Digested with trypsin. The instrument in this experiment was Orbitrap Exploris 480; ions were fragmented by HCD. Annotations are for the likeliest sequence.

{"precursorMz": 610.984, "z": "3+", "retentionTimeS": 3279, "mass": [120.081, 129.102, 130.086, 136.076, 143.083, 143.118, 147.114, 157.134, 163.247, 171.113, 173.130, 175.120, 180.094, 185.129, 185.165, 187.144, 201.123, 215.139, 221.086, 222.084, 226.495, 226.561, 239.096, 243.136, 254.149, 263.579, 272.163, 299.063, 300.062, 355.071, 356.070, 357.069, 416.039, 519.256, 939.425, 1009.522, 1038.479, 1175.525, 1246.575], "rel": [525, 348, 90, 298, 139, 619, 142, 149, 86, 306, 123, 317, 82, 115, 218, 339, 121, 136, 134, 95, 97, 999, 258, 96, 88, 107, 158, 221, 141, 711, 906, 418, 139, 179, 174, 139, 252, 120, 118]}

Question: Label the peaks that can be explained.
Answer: 175.120 y1 +R, 519.256 y4 +TEN, 939.425 y7 +EYQ, 1038.479 y8 +V, 1175.525 y9 +H, 1246.575 y10 +A, 171.113 b2 +GI, 272.163 b3 +T, 254.149 b3-H2O, 143.118 a2, 136.076 imm Y

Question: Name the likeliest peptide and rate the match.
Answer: GITISIAHVEYQTENR
Confidence: high